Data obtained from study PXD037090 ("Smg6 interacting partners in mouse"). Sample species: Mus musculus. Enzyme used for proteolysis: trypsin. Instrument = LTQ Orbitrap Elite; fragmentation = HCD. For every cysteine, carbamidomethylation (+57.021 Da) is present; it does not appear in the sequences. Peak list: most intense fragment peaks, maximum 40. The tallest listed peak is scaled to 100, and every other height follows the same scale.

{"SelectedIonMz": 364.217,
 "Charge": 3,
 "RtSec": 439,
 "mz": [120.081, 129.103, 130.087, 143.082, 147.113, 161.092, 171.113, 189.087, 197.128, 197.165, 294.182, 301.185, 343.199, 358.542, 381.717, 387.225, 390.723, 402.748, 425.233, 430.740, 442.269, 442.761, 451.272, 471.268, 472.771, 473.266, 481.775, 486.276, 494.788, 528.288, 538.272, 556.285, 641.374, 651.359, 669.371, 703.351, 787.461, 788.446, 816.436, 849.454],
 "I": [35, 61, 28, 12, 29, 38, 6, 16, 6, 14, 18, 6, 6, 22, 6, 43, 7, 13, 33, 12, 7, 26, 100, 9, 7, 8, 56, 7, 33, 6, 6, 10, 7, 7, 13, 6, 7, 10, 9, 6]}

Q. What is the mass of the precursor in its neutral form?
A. 1089.629 Da, i.e. (m/z − 1.00728) × 3.

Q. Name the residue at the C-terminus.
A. It is lysine (K).

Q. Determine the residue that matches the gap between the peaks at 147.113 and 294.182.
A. gap=147.069; residue=phenylalanine (F); residue mass=147.068

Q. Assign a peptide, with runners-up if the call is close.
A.
1. KISRNPTFK, probability 0.99

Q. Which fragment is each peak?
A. immonium F 120.081 | y1-H2O 129.103 | y1-NH3 130.087 | y1 147.113 | y2 294.182 | p-NH3^3 358.542 | y6^2 381.717 | b7-NH3^2 390.723 | y7^2 425.233 | internal ISRN 471.268 | b8^2 472.771 | y8-NH3^2 473.266 | y8^2 481.775 | y7 849.454

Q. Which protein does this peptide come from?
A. Cell growth-regulating nucleolar protein (Lyar, Q08288), residues 370 to 378.

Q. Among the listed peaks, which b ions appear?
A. b8.